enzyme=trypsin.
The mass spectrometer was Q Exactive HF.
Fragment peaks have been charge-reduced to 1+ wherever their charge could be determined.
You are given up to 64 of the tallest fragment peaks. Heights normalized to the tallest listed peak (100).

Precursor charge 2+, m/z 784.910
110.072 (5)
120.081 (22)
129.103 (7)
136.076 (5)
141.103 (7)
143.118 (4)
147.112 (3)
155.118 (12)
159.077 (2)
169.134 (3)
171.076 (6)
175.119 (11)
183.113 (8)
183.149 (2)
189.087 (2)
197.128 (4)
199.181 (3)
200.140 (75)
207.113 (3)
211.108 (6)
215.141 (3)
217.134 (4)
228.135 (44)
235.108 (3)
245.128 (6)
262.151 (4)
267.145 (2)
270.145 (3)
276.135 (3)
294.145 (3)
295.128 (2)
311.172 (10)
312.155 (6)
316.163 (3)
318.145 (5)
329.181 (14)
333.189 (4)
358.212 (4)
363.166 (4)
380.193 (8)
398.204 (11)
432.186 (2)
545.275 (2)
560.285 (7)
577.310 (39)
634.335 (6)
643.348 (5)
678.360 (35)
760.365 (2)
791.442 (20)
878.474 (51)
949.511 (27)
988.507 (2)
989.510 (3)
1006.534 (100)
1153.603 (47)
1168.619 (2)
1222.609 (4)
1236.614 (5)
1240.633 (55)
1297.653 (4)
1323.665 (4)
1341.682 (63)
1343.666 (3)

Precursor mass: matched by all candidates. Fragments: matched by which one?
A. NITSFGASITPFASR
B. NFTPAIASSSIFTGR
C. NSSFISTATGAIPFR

A: NITSFGASITPFASR.

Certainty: 99%
Peak annotations: 120.081 [imm F]; 159.077 [internal AS]; 171.076 [internal TS-H2O]; 175.119 [y1]; 189.087 [internal TS]; 197.128 [internal IT-H2O]; 200.140 [a2]; 207.113 [internal SF-CO]; 211.108 [b2-NH3]; 215.141 [internal IT]; 217.134 [internal PF-CO]; 228.135 [b2]; 235.108 [internal SF]; 245.128 [internal PF]; 262.151 [y2]; 276.135 [internal FGA]; 311.172 [b3-H2O]; 312.155 [b3-NH3]; 316.163 [y3-NH3]; 329.181 [b3]; 333.189 [y3]; 363.166 [internal SFGA]; 398.204 [b4-H2O]; 545.275 [b5-H2O]; 560.285 [y5-NH3]; 577.310 [y5]; 678.360 [y6]; 760.365 [b8-H2O]; 791.442 [y7]; 878.474 [y8]; 949.511 [y9]; 989.510 [y10-NH3]; 1006.534 [y10]; 1153.603 [y11]; 1240.633 [y12]; 1323.665 [y13-H2O]; 1341.682 [y13]